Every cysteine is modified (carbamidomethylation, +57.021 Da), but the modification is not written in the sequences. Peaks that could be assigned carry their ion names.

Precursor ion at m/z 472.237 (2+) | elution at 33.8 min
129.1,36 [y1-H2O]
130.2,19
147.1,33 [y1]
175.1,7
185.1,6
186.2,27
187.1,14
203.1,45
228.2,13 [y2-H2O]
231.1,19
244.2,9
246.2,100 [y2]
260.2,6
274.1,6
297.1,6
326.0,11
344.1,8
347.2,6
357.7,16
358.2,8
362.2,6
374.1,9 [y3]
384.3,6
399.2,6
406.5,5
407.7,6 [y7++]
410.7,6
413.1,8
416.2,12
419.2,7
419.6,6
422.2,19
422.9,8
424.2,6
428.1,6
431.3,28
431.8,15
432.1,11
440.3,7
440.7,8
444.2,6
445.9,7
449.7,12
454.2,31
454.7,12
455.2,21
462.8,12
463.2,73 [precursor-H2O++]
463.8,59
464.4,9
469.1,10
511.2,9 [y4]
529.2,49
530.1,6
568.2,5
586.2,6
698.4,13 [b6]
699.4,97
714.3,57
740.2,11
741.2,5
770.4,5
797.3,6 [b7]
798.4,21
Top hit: EGVM(+15.99)HQVK, 98%
Backbone bonds with an ion: 5 of 7
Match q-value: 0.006
From protein: E3 ubiquitin-protein ligase TRIP12 (Trip12, G5E870)
Protein positions: 957-964
Organism: Mus musculus
Precursor neutral mass: 942.459 Da

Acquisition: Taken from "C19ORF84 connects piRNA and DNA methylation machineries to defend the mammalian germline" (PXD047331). Sample: Mus musculus. Digestion protease: trypsin. The instrument was Orbitrap Fusion Lumos, and the fragmentation method was HCD. Fragment masses are of low resolution, good to about 0.5 m/z.